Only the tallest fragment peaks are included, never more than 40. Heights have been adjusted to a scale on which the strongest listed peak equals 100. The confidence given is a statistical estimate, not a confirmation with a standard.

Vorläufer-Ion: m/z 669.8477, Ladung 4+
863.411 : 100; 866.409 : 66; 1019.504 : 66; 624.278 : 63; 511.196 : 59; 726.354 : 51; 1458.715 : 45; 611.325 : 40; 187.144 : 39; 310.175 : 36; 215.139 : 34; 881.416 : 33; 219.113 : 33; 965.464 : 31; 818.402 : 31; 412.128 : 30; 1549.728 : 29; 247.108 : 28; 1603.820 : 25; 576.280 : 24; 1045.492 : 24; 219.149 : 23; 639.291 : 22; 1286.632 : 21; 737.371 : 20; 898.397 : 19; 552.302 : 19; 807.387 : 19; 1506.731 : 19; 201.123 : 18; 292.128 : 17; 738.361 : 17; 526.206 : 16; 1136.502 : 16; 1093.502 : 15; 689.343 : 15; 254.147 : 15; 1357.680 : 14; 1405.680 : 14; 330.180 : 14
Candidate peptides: not identified

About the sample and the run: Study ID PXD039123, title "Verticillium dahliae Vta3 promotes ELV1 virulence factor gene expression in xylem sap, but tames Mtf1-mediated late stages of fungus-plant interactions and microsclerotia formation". The sample originates from Verticillium dahliae JR2. Mycelium grown 5 days in potato dextrose medium; protein extraction, GFP-Trap agarose pull-down, chloroform-methanol extraction, trypsin digest with RapiGest, StageTip cleanup; nanoLC-MS/MS on Q Exactive HF (HCD), MaxQuant/Perseus label-free analysis. Sample details: strain: JR2; material: mycelium; medium: potato dextrose medium; time: 5 days growth; extract: GFP-Trap pull-down eluate. Protease used: trypsin. MS used: Q Exactive HF. These are deconvoluted peaks, so an ion of higher charge, the precursor included, can appear at its 1+ m/z.